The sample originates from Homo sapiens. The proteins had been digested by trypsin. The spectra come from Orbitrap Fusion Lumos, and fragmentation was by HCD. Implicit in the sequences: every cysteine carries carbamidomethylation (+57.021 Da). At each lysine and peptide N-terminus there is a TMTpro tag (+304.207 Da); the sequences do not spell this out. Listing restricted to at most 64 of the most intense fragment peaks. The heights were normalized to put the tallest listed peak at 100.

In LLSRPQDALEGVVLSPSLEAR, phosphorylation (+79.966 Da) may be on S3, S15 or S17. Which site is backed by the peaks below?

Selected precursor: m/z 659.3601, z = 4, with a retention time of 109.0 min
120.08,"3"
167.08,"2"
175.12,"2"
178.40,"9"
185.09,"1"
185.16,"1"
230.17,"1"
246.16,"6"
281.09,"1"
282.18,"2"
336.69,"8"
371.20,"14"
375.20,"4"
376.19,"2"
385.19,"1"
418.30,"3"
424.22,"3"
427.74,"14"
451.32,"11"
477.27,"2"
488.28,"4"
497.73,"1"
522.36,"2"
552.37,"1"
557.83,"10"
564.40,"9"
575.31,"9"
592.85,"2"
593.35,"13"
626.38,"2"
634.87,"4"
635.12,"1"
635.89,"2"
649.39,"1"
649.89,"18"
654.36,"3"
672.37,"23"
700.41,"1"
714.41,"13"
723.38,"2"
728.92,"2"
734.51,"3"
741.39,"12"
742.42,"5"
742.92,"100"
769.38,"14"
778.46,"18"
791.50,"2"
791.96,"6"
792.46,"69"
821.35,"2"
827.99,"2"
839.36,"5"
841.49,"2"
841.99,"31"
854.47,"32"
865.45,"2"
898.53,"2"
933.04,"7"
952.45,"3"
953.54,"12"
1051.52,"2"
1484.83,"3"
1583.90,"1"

The location is S15: LLSRPQDALEGVVLS[Phospho]PSLEAR. There is a fit between y6++ at 336.69, y5 at 575.31 and y6 at 672.37 and S15, and none between y6++ at 336.69, y5 at 575.31 and y6 at 672.37 and S17. The assignment to S15 agrees with b11++ at 742.92, b12++ at 792.46 and b13++ at 841.99, while the assignment to S3 does not.

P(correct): 0.99
What each peak is: {"175.12": "y1 +R", "246.16": "y2 +A", "375.20": "y3 +E", "488.28": "y4 +L", "575.31": "y5 +S", "672.37": "y6 +P", "336.69": "y6++", "839.36": "y7 +S[Phospho]", "952.45": "y8 +L", "1051.52": "y9 +V", "418.30": "b1 +L", "557.83": "b7++", "593.35": "b8++ +A", "649.89": "b9++ +L", "714.41": "b10++ +E", "1484.83": "b11 +G", "742.92": "b11++", "1583.90": "b12 +V", "792.46": "b12++", "841.99": "b13++ +V", "898.53": "b14++ +L", "654.36": "y6-H2O", "741.39": "y7-H3PO4", "821.35": "y7-H2O", "371.20": "y7-H3PO4++", "854.47": "y8-H3PO4", "427.74": "y8-H3PO4++", "953.54": "y9-H3PO4", "477.27": "y9-H3PO4++", "933.04": "b15-H3PO4++", "634.87": "precursor-H3PO4++++", "167.08": "int. PS-H2O", "185.09": "int. PS", "281.09": "int. LS[Phospho]", "635.12": "precursor-H3PO4++++ isotope"}